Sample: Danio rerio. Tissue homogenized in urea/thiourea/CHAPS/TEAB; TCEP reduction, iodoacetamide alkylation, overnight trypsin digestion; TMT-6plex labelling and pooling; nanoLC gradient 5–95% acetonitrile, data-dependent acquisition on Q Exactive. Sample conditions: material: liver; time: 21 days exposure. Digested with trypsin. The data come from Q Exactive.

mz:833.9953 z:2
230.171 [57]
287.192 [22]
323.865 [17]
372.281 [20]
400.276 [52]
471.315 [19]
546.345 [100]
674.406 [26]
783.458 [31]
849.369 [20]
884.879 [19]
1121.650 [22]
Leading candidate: [TMT6plex]-GLAGPTGPLGAP[Oxidation]GK[TMT6plex] [40%]
Observed mass: 1665.976 Da
Ions assigned: 230.171 -> whole tag; 287.192 -> b1; 372.281 -> a2; 400.276 -> b2; 471.315 -> b3; 546.345 -> y3; 674.406 -> y5; 783.458 -> b7; 1121.650 -> b11